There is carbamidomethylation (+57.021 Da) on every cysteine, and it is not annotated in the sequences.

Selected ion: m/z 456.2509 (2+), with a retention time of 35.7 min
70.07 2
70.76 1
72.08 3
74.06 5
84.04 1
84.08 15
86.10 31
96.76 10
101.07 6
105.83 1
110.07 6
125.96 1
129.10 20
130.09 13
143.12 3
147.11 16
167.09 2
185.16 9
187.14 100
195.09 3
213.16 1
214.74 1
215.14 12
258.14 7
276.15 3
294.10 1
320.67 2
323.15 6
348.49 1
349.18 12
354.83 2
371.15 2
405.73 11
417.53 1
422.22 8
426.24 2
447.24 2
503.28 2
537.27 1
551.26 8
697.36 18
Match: TLGHQVEK
Certainty: very strong
Not ruled out: none close
Error: +0.0 ppm
Explained intensity: 87%
Bonds covered: 7 of 7
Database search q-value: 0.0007
Annotated peaks: {"imm. V": 72.08, "a1": 74.06, "imm. E-H2O": 84.04, "imm. K-NH3": 84.08, "imm. L/I": 86.10, "imm. Q": 101.07, "imm. H": 110.07, "y1-H2O": 129.10, "y1-NH3": 130.09, "y1": 147.11, "internal-GH-CO": 167.09, "a2": 187.14, "internal-GH": 195.09, "b2": 215.14, "y2-H2O": 258.14, "y2": 276.15, "y5^2": 320.67, "internal-GHQ": 323.15, "y6^2": 349.18, "y7^2": 405.73, "internal-GHQV": 422.22, "p-H2O^2": 447.24, "y4": 503.28, "b5": 537.27, "y6": 697.36}

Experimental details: Organism(s): Trichoplax sp. H2. Experimental condition: material: whole animals. Proteins were cut into peptides with trypsin. Precursors were fragmented using HCD; instrument: Q Exactive.